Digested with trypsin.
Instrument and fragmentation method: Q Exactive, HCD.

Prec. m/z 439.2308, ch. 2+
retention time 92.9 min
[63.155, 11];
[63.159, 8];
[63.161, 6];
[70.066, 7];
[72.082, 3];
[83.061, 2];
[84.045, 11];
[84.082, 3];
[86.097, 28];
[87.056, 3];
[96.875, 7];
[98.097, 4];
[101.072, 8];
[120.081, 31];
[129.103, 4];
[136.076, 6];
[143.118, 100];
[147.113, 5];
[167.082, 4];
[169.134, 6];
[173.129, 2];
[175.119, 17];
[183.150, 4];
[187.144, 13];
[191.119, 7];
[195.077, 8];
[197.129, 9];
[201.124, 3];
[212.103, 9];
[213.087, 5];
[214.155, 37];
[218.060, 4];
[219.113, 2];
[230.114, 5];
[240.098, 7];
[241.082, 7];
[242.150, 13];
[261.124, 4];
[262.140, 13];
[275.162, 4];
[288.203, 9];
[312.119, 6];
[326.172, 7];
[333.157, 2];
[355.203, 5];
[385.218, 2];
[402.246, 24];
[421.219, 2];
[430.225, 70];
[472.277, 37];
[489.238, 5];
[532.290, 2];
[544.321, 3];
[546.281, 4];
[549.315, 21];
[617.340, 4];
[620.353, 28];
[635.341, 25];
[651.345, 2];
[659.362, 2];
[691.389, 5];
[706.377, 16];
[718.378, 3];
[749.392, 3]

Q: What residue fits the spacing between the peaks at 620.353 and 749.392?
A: Peak-to-peak difference 129.039; matches glutamate (E), residue mass 129.043.

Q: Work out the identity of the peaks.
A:
175.12: y1 +R
288.20: y2 +L
402.25: y3 +N
549.32: y4 +F
275.16: y4(2+)
620.35: y5 +A
749.39: y6 +E
385.22: y3-NH3
532.29: y4-NH3
240.10: b2-H2O
241.08: b2-NH3
312.12: b3-NH3
101.07: a1
230.11: a2
430.23: parent-H2O(2+)
333.16: int. AFN
84.05: E-H2O immonium
86.10: L/I immonium
87.06: N immonium
120.08: F immonium

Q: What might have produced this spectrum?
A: QEAFNLR
Confidence in the match: secure, 99%
Other possibilities: nothing close

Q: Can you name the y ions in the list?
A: y1, y2, y3, y4, y5 and y6.

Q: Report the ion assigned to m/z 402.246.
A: m/z 402.246 corresponds to y3, i.e. the last 3 residues (NLR), charge 1+.

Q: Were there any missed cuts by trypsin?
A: Missed sites: 0.

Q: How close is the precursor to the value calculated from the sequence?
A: Against the calculated m/z of 439.2300, the error is +1.9 ppm.